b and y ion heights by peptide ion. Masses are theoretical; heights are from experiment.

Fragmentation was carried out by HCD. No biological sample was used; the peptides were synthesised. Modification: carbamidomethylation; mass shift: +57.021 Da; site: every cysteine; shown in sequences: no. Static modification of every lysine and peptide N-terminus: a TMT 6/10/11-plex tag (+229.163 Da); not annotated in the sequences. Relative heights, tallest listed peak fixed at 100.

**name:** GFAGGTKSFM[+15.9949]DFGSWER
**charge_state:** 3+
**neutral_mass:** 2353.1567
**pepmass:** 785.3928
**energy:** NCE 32
| mass | RelativeIntensity | assignment |
| ---: | ---: | ---: |
| 175.119 | 50 | y1+ |
| 287.192 | 9 | b1+ |
| 304.162 | 4 | y2+ |
| 434.260 | 11 | b2+ |
| 490.241 | 4 | y3+ |
| 505.297 | 9 | b3+ |
| 539.326 | 20 | b7++ |
| 582.843 | 15 | b8++ |
| 634.294 | 7 | y5+ |
| 656.377 | 17 | b9++ |
| 720.388 | 7 | b6+ |
| 729.894 | 7 | b10++ |
| 781.363 | 100 | y6+ |
| 787.408 | 54 | b11++ |
| 817.895 | 4 | y11++ |
| 860.942 | 4 | b12++ |
| 889.453 | 7 | b13++ |
| 896.390 | 7 | y7+ |
| 925.441 | 2 | y14++ |
| 932.969 | 9 | b14++ |
| 960.959 | 2 | y15++ |
| 1026.009 | 2 | b15++ |
| 1034.493 | 2 | y16++ |
| 1090.530 | 7 | b16++ |